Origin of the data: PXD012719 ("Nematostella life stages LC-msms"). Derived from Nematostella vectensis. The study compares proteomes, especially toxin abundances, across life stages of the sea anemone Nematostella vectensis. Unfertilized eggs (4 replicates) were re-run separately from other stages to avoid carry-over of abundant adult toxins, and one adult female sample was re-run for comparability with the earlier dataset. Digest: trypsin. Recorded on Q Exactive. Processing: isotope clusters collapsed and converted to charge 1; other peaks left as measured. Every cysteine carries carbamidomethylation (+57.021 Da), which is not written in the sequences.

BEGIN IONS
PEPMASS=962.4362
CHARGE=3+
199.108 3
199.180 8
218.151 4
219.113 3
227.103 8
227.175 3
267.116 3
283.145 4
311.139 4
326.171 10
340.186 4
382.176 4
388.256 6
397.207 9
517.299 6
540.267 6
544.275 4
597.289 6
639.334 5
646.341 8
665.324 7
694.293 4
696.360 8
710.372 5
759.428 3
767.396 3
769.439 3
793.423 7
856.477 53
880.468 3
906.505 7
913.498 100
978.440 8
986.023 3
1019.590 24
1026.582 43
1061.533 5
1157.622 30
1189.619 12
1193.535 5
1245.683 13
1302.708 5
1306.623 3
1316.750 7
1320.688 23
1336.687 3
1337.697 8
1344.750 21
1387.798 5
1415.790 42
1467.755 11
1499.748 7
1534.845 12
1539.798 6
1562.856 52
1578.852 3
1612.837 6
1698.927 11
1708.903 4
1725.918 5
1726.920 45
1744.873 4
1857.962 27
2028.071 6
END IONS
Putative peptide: DADMANAVSGALMANFLSQGQVCSNGTR (prob. 60%) / ISGAEDLMAADAIYHFDCMTDLRNR (prob. 5%) / none of these (prob. 35%)
The fragments do not clearly separate these candidates.
Labelled peaks (best match): 694.293 -> y6 | 978.440 -> y9 | 1193.535 -> y11 | 1306.623 -> y12